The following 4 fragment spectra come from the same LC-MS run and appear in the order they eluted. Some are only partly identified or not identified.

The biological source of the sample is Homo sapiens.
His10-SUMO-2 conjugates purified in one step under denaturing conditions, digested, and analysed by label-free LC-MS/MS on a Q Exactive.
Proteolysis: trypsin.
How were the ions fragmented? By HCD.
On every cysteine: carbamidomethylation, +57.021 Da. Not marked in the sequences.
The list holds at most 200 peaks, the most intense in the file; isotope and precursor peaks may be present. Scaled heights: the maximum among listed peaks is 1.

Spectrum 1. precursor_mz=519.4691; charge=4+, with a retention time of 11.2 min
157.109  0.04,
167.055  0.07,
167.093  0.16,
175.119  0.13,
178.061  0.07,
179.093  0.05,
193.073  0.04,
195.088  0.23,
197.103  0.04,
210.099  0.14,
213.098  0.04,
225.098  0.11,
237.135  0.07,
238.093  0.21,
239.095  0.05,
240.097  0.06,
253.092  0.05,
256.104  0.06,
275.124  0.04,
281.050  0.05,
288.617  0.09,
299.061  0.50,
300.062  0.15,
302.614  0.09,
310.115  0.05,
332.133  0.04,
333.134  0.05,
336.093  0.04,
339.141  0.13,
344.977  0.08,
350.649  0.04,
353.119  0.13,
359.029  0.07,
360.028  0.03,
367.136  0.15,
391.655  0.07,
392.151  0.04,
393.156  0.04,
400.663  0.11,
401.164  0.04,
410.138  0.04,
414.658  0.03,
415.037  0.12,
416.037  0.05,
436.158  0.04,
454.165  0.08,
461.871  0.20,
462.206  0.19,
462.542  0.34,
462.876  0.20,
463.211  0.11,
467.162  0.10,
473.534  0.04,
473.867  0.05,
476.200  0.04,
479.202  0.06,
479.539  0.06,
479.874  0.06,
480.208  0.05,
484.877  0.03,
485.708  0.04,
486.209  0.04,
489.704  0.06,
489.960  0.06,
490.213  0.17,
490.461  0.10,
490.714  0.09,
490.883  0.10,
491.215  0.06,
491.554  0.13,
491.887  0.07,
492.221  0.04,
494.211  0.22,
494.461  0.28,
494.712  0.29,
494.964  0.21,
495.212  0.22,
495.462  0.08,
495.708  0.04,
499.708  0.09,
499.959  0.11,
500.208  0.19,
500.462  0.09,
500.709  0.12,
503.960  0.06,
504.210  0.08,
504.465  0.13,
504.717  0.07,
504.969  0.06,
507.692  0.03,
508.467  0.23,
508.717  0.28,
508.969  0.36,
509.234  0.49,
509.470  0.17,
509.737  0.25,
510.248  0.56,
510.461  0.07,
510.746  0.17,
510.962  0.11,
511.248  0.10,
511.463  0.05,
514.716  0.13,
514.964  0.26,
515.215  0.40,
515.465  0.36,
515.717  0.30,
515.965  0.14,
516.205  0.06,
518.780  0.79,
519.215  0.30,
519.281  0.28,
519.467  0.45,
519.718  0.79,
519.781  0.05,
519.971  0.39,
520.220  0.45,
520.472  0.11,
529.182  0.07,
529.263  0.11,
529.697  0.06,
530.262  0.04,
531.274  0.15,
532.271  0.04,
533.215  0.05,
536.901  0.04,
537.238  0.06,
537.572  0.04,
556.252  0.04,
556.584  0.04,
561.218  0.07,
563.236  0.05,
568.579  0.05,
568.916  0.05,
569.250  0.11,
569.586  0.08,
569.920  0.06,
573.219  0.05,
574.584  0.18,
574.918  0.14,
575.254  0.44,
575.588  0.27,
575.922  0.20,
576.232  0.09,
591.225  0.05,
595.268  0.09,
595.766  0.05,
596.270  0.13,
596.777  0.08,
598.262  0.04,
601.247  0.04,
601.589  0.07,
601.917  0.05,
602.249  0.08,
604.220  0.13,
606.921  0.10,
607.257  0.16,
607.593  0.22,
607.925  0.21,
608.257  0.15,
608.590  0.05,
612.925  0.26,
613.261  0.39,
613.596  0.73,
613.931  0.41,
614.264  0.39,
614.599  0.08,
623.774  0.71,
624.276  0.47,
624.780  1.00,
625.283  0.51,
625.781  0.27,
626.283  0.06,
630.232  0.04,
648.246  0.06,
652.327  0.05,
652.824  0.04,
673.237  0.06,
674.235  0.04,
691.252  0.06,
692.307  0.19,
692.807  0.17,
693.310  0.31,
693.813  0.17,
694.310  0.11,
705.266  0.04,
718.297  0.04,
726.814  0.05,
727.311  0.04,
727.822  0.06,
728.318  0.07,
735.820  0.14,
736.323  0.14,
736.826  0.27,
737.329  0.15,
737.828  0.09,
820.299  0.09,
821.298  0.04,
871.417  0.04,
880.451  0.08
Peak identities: 175.119: y1 | 531.274: y4 | 510.248: y8 2+ | 596.270: y10 2+ | 624.780: y11 2+ | 693.310: y12 2+ | 462.542: y12 3+ | 736.826: y13 2+ | 491.554: y13 3+ | 537.238: y14 3+ | 556.252: y15 3+ | 575.254: y16 3+ | 613.596: y17 3+ | 494.712: y18 4+ | 157.109: y1-H2O | 871.417: y7-NH3 | 727.822: y13-H2O 2+ | 728.318: y13-NH3 2+ | 514.964: p-H2O 4+ | 515.215: p-NH3 4+ | 519.467: p 4+ | 310.115: internal HDG | 339.141: internal GGHS | 367.136: internal HDGG | 462.876: y12 3+ M+1 | 463.211: y12 3+ M+2 | 491.887: y13 3+ M+1 | 492.221: y13 3+ M+2 | 494.964: y18 4+ M+1 | 495.212: y18 4+ M+2 | 495.462: y18 4+ M+3 | 510.746: y8 2+ M+1 | 511.248: y8 2+ M+2 | 515.465: p-NH3 4+ M+1 | 515.717: p-NH3 4+ M+2 | 515.965: p-NH3 4+ M+3 | 519.718: p 4+ M+1 | 519.971: p 4+ M+2 | 520.220: p 4+ M+3 | 537.572: y14 3+ M+1 | 556.584: y15 3+ M+1 | 575.588: y16 3+ M+1 | 575.922: y16 3+ M+2 | 596.777: y10 2+ M+1 | 613.931: y17 3+ M+1 | 614.264: y17 3+ M+2 | 614.599: y17 3+ M+3 | 625.283: y11 2+ M+1 | 625.781: y11 2+ M+2 | 626.283: y11 2+ M+3 | 693.813: y12 2+ M+1 | 694.310: y12 2+ M+2 | 737.329: y13 2+ M+1 | 737.828: y13 2+ M+2
Possible identities:
- [+42.0106]-GHDGGHSHGGDMSNRPVCR, probability 0.90

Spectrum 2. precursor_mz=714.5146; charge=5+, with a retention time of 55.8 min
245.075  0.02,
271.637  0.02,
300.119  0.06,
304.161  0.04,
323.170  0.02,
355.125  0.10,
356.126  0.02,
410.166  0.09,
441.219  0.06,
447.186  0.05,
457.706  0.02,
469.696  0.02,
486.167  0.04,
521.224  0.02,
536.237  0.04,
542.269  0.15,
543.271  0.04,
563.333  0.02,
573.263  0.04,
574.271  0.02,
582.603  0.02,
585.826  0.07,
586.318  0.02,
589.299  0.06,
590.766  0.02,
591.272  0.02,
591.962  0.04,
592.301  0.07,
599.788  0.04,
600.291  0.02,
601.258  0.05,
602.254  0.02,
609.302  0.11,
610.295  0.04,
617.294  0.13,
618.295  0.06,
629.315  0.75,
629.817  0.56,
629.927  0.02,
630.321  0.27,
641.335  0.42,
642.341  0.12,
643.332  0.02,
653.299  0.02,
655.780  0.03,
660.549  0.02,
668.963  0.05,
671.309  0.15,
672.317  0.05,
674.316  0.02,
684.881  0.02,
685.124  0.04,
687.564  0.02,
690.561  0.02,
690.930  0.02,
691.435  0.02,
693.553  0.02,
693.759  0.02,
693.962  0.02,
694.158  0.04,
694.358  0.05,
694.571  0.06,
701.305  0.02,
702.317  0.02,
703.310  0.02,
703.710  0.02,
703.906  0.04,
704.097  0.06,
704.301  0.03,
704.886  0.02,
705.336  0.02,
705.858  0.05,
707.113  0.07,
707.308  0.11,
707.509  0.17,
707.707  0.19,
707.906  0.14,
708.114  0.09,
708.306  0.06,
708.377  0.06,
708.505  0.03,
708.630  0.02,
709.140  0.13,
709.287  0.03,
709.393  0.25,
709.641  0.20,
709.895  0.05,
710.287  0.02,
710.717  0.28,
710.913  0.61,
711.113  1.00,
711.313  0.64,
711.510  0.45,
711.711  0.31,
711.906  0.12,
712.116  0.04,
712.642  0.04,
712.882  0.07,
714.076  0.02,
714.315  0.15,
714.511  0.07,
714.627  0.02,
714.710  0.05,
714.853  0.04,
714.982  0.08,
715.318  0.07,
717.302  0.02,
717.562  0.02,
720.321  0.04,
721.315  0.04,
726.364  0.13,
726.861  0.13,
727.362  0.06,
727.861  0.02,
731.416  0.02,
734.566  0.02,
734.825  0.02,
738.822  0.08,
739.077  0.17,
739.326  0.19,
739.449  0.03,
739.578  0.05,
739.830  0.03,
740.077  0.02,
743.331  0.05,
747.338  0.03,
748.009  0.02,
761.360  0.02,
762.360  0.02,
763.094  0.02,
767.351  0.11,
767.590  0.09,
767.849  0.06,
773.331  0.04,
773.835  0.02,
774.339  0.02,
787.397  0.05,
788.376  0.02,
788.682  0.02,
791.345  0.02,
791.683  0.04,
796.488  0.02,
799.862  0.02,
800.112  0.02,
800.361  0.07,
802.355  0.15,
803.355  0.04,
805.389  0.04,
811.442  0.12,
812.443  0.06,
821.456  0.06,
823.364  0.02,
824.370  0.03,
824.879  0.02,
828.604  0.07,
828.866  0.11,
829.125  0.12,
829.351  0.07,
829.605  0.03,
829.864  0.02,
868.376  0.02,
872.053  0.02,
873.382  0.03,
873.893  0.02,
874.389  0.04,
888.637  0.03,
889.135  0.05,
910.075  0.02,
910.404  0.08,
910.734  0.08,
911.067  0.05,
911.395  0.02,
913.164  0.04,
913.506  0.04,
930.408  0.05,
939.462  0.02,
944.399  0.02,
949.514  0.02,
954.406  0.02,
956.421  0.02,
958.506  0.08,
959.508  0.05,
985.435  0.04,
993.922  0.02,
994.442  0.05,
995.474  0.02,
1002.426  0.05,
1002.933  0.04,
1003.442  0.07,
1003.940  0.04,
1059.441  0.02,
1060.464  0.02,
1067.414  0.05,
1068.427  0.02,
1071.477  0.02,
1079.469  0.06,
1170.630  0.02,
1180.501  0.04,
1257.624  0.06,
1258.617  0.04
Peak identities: 304.161: y2 | 441.219: y3 | 542.269: y4 | 271.637: y4 2+ | 671.309: y5 | 802.355: y6 | 930.408: y7 | 1059.441: y8 | 709.287: y11 2+ | 773.331: y12 2+ | 873.382: y14 2+ | 582.603: y14 3+ | 1002.426: y16 2+ | 747.338: y18 3+ | 910.075: y22 3+ | 703.310: b6 | 653.299: y5-H2O | 521.224: y8-H2O 2+ | 993.922: y16-NH3 2+ | 355.125: b3-NH3 | 486.167: b4-NH3 | 469.696: b8-NH3 2+ | 1067.414: b9-NH3 | 1180.501: b10-NH3 | 655.780: b11-H2O 2+ | 1003.442: b17-NH3 2+ | 710.717: p-H2O 5+ | 710.913: p-NH3 5+ | 714.315: p 5+ | 356.126: b3-NH3 M+1 | 543.271: y4 M+1 | 672.317: y5 M+1 | 711.113: p-NH3 5+ M+1 | 711.313: p-NH3 5+ M+2 | 711.510: p-NH3 5+ M+3 | 714.511: p 5+ M+1 | 714.710: p 5+ M+2 | 773.835: y12 2+ M+1 | 774.339: y12 2+ M+2 | 803.355: y6 M+1 | 910.404: y22 3+ M+1 | 910.734: y22 3+ M+2 | 911.067: y22 3+ M+3 | 1002.933: y16 2+ M+1 | 1003.940: b17-NH3 2+ M+1
Possible identities:
- QQDMISHDELMVHEETVKNDEEQMETHER at M+1, probability 0.75
- Q[+0.9840]QDMISHDELMVHEETVKNDEEQMETHER, probability 0.10
- QQ[+0.9840]DMISHDELMVHEETVKNDEEQMETHER, probability 0.05

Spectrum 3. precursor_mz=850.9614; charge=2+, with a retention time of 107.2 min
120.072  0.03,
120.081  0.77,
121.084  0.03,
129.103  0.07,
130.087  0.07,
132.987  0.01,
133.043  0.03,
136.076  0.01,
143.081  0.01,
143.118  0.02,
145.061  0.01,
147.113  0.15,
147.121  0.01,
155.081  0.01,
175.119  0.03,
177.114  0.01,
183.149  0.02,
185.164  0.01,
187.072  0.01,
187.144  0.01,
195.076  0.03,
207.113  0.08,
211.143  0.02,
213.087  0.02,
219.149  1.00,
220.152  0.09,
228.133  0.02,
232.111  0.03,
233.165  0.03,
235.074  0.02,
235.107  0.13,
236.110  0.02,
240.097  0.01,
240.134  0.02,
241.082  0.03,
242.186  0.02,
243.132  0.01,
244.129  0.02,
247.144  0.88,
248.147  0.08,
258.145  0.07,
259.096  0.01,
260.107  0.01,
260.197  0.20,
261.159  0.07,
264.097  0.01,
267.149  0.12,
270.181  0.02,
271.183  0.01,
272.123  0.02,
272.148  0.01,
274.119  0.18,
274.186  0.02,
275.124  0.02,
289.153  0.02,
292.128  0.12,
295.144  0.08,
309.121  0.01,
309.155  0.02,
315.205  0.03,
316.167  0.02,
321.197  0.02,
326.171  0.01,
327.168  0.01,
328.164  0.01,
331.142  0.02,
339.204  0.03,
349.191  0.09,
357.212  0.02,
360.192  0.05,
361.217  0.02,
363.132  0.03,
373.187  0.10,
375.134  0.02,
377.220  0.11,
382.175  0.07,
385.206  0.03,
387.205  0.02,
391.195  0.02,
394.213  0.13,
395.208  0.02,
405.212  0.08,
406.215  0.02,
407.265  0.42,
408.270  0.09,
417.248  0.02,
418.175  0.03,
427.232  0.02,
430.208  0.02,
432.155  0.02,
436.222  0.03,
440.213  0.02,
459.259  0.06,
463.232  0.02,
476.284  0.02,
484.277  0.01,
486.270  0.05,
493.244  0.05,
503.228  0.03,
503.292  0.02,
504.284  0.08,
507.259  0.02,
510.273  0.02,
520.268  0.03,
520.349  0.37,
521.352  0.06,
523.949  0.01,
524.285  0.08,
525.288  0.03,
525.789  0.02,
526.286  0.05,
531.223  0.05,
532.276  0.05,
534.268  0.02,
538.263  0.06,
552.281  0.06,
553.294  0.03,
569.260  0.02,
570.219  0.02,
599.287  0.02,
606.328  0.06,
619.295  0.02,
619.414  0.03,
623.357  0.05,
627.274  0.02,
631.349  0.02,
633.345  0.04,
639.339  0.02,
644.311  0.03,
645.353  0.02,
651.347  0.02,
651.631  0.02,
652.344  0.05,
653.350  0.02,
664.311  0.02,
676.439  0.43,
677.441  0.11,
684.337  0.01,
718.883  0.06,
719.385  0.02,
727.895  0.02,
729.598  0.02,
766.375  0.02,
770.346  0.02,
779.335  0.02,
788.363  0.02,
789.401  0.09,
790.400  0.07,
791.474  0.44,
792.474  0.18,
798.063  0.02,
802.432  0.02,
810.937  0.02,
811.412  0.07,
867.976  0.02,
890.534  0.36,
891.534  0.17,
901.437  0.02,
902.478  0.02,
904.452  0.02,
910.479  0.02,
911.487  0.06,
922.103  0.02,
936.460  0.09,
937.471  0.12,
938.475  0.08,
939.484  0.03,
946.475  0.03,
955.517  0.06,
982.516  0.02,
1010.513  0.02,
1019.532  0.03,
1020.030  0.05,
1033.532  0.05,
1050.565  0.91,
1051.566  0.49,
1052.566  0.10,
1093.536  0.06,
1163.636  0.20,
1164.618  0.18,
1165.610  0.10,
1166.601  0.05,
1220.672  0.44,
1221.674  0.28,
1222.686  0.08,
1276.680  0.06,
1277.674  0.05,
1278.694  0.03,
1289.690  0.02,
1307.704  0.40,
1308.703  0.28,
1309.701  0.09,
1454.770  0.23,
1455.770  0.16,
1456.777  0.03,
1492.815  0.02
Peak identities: 147.113: y1 | 260.197: y2 | 407.265: y3 | 520.349: y4 | 619.414: y5 | 676.439: y6 | 890.534: y8 | 1050.565: y9 | 1220.672: y11 | 1307.704: y12 | 1454.770: y13 | 727.895: y13 2+ | 247.144: b2 | 394.213: b3 | 538.263: b5 | 651.347: b6 | 129.103: y1-H2O | 130.087: y1-NH3 | 242.186: y2-H2O | 1033.532: y9-NH3 | 1289.690: y12-H2O | 645.353: y12-H2O 2+ | 718.883: y13-H2O 2+ | 463.232: b4-H2O | 633.345: b6-H2O | 219.149: a2 | 510.273: a5 | 623.357: a6 | 145.061: internal SG | 207.113: internal FS-CO | 232.111: internal CV-CO | 233.165: internal IF-CO | 235.107: internal FS | 240.134: internal SGL-H2O | 258.145: internal SGL | 260.107: internal CV | 261.159: internal IF | 267.149: internal FF-CO | 270.181: internal GVI | 272.123: internal VDG | 274.119: internal FSG-H2O | 292.128: internal FSG | 295.144: internal FF | 331.142: internal GLC | 373.187: internal LCV | 375.134: internal CVD | 382.175: internal FFS | 385.206: internal DGVI | 405.212: internal FSGL | 417.248: internal GVIF | 418.175: internal SGLC | 430.208: internal GLCV | 432.155: internal CVDG | 120.081: immonium F | 133.043: immonium C(cam) | 121.084: immonium F M+1 | 220.152: a2 M+1 | 236.110: internal FS M+1 | 248.147: b2 M+1 | 275.124: internal FSG-H2O M+1 | 406.215: internal FSGL M+1 | 408.270: y3 M+1 | 521.352: y4 M+1 | 677.441: y6 M+1 | 719.385: y13-H2O 2+ M+1 | 891.534: y8 M+1 | 1051.566: y9 M+1 | 1052.566: y9 M+2 | 1221.674: y11 M+1 | 1222.686: y11 M+2 | 1308.703: y12 M+1 | 1309.701: y12 M+2 | 1455.770: y13 M+1 | 1456.777: y13 M+2
Possible identities:
- VFFSGLCVDGVIFLK, probability 0.99

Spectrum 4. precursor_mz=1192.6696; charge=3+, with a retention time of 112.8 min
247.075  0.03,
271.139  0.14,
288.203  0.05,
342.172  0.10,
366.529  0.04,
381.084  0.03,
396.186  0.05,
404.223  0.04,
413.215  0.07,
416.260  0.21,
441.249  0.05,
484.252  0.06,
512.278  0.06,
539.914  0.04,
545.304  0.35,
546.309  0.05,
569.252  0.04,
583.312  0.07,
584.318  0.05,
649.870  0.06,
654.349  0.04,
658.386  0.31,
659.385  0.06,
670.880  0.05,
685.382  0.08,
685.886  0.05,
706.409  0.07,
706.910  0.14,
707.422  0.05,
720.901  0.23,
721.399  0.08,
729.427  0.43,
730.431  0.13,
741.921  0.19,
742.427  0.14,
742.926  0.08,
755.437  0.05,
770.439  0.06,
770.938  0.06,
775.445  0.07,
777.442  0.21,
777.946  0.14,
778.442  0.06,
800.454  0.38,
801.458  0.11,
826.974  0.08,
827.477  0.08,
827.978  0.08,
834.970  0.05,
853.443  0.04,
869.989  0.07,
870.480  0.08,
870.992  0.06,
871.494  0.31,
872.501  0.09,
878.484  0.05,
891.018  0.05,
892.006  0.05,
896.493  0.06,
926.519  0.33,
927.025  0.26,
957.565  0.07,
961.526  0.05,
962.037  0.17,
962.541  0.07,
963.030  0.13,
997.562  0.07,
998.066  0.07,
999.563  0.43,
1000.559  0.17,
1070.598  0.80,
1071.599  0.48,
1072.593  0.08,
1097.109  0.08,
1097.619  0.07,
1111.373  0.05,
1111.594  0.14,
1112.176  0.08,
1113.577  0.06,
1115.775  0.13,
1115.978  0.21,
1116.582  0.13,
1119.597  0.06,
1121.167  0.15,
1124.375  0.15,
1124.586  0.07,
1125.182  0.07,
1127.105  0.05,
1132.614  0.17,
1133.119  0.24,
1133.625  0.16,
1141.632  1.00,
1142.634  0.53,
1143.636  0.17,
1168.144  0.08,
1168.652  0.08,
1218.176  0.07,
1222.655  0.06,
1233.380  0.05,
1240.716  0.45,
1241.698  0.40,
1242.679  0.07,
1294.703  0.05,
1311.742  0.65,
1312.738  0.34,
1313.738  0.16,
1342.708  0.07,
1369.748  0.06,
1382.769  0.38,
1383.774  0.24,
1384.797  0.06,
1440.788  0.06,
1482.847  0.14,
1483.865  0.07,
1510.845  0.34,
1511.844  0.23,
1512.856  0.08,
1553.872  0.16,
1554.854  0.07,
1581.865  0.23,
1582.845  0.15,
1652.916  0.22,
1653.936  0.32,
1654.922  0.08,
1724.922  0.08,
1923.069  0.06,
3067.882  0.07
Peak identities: 288.203: y2 | 416.260: y3 | 545.304: y4 | 658.386: y5 | 729.427: y6 | 800.454: y7 | 871.494: y8 | 999.563: y9 | 1070.598: y10 | 1141.632: y11 | 1240.716: y12 | 1311.742: y13 | 1382.769: y14 | 1510.845: y15 | 1581.865: y16 | 775.445: b8 | 670.880: b14 2+ | 706.409: b15 2+ | 1482.847: b16 | 741.921: b16 2+ | 1553.872: b17 | 777.442: b17 2+ | 1652.916: b18 | 826.974: b18 2+ | 891.018: b19 2+ | 926.519: b20 2+ | 1923.069: b21 | 962.037: b21 2+ | 997.562: b22 2+ | 1097.109: b24 2+ | 1132.614: b25 2+ | 1168.144: b26 2+ | 1124.586: y11-NH3 | 1294.703: y13-NH3 | 271.139: internal AAQ | 546.309: y4 M+1 | 659.385: y5 M+1 | 706.910: b15 2+ M+1 | 730.431: y6 M+1 | 742.427: b16 2+ M+1 | 742.926: b16 2+ M+2 | 777.946: b17 2+ M+1 | 778.442: b17 2+ M+2 | 801.458: y7 M+1 | 827.477: b18 2+ M+1 | 827.978: b18 2+ M+2 | 872.501: y8 M+1 | 927.025: b20 2+ M+1 | 962.541: b21 2+ M+1 | 998.066: b22 2+ M+1 | 1000.559: y9 M+1 | 1071.599: y10 M+1 | 1097.619: b24 2+ M+1 | 1133.119: b25 2+ M+1 | 1133.625: b25 2+ M+2 | 1142.634: y11 M+1 | 1143.636: y11 M+2 | 1168.652: b26 2+ M+1 | 1312.738: y13 M+1 | 1313.738: y13 M+2 | 1383.774: y14 M+1 | 1511.844: y15 M+1 | 1512.856: y15 M+2
Possible identities:
- LPVSLAGHPVVAAQAAAVQAAAAQAAVAAQAAALEQLR at M+1, probability 0.90